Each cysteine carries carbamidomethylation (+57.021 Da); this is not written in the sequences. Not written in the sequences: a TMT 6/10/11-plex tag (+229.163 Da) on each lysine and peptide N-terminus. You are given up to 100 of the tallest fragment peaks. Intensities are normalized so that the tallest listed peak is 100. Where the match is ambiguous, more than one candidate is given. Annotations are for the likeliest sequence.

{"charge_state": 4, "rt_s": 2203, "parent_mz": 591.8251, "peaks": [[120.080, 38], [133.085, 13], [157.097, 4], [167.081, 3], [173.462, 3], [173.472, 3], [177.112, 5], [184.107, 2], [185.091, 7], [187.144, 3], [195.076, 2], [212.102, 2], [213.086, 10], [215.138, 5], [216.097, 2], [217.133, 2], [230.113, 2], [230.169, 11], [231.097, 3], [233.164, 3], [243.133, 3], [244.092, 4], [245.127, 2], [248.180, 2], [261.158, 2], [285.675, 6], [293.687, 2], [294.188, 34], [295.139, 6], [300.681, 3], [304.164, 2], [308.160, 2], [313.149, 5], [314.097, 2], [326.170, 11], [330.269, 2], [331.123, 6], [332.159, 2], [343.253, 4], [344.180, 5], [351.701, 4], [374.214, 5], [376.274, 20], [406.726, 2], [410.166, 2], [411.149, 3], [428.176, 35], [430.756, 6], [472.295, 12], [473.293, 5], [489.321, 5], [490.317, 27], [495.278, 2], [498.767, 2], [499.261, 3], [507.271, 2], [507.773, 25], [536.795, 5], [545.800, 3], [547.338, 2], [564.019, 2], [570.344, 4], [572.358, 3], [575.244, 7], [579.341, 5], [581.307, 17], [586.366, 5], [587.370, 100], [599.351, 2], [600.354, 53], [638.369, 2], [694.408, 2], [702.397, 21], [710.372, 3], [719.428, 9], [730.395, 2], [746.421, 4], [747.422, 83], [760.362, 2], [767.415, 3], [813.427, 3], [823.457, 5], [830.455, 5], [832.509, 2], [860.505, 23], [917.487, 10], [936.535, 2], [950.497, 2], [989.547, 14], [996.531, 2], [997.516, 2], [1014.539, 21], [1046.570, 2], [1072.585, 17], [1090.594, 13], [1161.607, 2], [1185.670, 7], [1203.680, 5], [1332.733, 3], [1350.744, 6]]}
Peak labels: y1 (376.274), y2 (490.317), y3 (587.370), y3²⁺ (294.188), y4 (702.397), y4²⁺ (351.701), y5 (830.455), y6 (917.487), y7 (1014.539), y7²⁺ (507.773), y8 (1161.607), y8²⁺ (581.307), b1 (343.253), b2 (472.295), b3 (600.354), b4 (747.422), b5 (860.505), b6 (989.547), b7 (1090.594), b8 (1203.680), b9 (1350.744), y2-NH3 (473.293), y3-NH3 (570.344), y3-NH3²⁺ (285.675), y5-NH3 (813.427), y5-H2O²⁺ (406.726), y7-H2O (996.531), y7-NH3 (997.516), y7-H2O²⁺ (498.767), y7-NH3²⁺ (499.261), b4-NH3 (730.395), b7-H2O (1072.585), b8-H2O (1185.670), b9-H2O (1332.733), a3 (572.358), a4 (719.428), a5 (832.509), PS-CO internal (157.097), PS-H2O internal (167.081), PN-CO internal (184.107), PS internal (185.091), TL-CO internal (187.144), PN internal (212.102), DP internal (213.086), TL internal (215.138), SQ internal (216.097), FP-CO internal (217.133), ET internal (231.097), FI-CO internal (233.164), IE internal (243.133), QD internal (244.092), FP internal (245.127), FI internal (261.158), PSQ-H2O internal (295.139), PSQ internal (313.149), IET-H2O internal (326.170), SQD internal (331.123), FPS internal (332.159), IET internal (344.180), PSQD internal (428.176), imm F (120.080), cleaved tag (230.169)
Possible sequences: {"IEQFIETLFPSQDPNK": "99%"}
Molecular formula: C103[13C]8H172N22[15N]2O32
Precursor mass error: -2.8 ppm
Matched intensity: 86%
From protein: Squalene synthase (CTHT_0047830, G0SAU6)
Residues: 345-360
Termini: one end was not made by the enzyme

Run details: Sample source (organism): Thermochaetoides thermophila. Sample conditions: strain: CGMCC 3.17990; material: mycelium; medium: CCM medium; time: 3 days growth; temperature: 30, 50 and 55 °C mixed in one TMT set; fraction: 14. Enzyme used for proteolysis: trypsin. For these measurements the instrument was Q Exactive Plus and fragmentation was done by HCD.